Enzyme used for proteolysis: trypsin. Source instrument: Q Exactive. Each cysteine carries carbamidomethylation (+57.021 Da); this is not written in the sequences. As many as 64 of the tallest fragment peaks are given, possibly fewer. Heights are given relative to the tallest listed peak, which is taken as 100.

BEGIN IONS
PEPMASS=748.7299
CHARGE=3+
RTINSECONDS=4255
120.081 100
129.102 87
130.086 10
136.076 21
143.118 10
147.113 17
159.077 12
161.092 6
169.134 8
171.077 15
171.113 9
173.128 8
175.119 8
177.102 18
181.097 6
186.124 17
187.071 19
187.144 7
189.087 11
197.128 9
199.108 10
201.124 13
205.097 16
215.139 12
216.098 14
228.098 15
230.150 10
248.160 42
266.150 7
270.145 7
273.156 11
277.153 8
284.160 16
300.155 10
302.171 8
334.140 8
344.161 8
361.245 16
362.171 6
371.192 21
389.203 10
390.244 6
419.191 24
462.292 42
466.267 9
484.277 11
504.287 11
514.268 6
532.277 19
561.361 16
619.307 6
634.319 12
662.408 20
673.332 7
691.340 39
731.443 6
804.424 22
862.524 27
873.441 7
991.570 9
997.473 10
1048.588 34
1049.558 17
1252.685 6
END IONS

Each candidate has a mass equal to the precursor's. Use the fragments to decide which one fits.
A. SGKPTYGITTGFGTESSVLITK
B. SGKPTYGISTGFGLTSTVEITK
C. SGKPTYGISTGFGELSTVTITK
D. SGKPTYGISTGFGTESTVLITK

C fits best. Match counts for b and y ions: 9 for A, 11 for B, 14 for C and 11 for D.

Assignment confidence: 99%
Ion assignments:
immonium F: 120.08
y1-H2O: 129.10
y1-NH3: 130.09
immonium Y: 136.08
internal GI-CO: 143.12
y1: 147.11
internal TG: 159.08
internal ST-CO: 161.09
internal ST-H2O: 171.08
internal GI: 171.11
internal IS-CO: 173.13
internal GF-CO: 177.10
internal PT-H2O: 181.10
internal GK: 186.12
internal GE: 187.07
internal TI-CO: 187.14
internal ST: 189.09
internal TI-H2O: 197.13
internal PT: 199.11
internal IS: 201.12
internal GF: 205.10
internal TI: 215.14
y2-H2O: 230.15
y2: 248.16
b3: 273.16
internal IST-H2O: 284.16
internal GEL: 300.16
internal IST: 302.17
internal FGE: 334.14
internal PTY-H2O: 344.16
y3: 361.25
internal PTY: 362.17
internal STVT: 389.20
internal PTYG: 419.19
y4: 462.29
internal PTYGI: 532.28
y5: 561.36
internal PTYGIS: 619.31
b6: 634.32
y6: 662.41
b7-H2O: 673.33
b7: 691.34
b8: 804.42
y8: 862.52
b9-H2O: 873.44
y9: 991.57
y10: 1048.59
y12: 1252.69